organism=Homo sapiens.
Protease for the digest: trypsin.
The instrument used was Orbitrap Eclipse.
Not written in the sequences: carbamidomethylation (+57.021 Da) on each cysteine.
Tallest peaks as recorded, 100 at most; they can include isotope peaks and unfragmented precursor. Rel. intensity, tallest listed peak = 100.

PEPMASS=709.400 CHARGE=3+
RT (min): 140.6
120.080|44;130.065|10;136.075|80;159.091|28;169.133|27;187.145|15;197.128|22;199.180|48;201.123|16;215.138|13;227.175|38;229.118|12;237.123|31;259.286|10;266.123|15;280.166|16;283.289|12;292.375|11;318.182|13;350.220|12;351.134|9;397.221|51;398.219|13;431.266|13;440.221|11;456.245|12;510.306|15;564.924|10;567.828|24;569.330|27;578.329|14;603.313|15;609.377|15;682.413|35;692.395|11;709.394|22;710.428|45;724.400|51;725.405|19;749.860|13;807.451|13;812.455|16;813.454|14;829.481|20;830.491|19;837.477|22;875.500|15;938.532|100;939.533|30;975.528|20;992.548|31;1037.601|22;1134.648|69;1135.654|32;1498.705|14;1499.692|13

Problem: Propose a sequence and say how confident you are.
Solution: IIVENLFYPVTLDVLHQI (99%)

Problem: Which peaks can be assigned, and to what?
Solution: 397.221 y3, 510.306 y4, 609.377 y5, 724.400 y6, 837.477 y7, 938.532 y8, 1037.601 y9, 1134.648 y10, 567.828 y10^2+, 227.175 b2, 569.330 b5, 682.413 b6, 829.481 b7, 992.548 b8, 812.455 b7-NH3, 975.528 b8-NH3, 199.180 a2, 169.133 internal-PV-CO, 187.145 internal-TL-CO, 197.128 internal-PV, 201.123 internal-VT, 215.138 internal-TL, 229.118 internal-VE, 266.123 internal-HQ, 350.220 internal-VLH, 456.245 internal-IVEN, 120.080 imm(F), 136.075 imm(Y), 725.405 y6 isotope, 813.454 b7-NH3 isotope, 830.491 b7 isotope, 939.533 y8 isotope, 1135.654 y10 isotope

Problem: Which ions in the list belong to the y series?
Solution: y3, y4, y5, y6, y7, y8, y9 and y10.